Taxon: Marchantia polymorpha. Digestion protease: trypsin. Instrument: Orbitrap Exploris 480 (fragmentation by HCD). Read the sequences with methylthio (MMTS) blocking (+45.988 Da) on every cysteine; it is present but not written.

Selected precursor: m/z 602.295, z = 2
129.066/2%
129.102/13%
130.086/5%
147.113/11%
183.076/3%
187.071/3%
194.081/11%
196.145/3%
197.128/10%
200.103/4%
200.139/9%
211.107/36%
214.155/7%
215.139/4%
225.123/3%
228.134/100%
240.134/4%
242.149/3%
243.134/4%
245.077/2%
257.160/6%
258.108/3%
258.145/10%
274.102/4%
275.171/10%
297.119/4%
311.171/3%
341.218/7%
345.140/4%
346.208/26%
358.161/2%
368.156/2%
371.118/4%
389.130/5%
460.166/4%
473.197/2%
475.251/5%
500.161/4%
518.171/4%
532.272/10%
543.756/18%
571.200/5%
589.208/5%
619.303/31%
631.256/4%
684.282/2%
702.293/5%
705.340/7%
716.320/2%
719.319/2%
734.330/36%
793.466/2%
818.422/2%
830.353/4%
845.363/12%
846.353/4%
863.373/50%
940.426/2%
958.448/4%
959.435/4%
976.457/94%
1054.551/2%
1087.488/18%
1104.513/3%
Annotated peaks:
  147.113 y1
  275.171 y2
  346.208 y3
  475.251 y4
  532.272 y5
  619.303 y6
  734.330 y7
  863.373 y8
  976.457 y9
  1104.513 y10
  228.134 b2
  341.218 b3
  129.102 y1-H2O
  130.086 y1-NH3
  257.160 y2-H2O
  258.145 y2-NH3
  716.320 y7-H2O
  845.363 y8-H2O
  846.353 y8-NH3
  958.448 y9-H2O
  959.435 y9-NH3
  1087.488 y10-NH3
  543.756 y10-H2O++
  211.107 b2-NH3
  200.139 a2
  187.071 internal GE
  200.103 internal AQ
  214.155 internal QI-CO
  215.139 internal IE-CO
  225.123 internal IE-H2O
  242.149 internal QI
  243.134 internal IE
  245.077 internal ED
  258.108 internal GEA
  274.102 internal SGE
  345.140 internal SGEA
  358.161 internal IED
  389.130 internal EDSG
Best match: VQIEDSGEAQK (0.99)
Formula: C49H82N14O21
Share of listed intensity explained: 85%
Backbone bonds with an ion: 10 of 10
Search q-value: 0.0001
Neutral mass: 1202.575 Da
Stretches of unproven order: none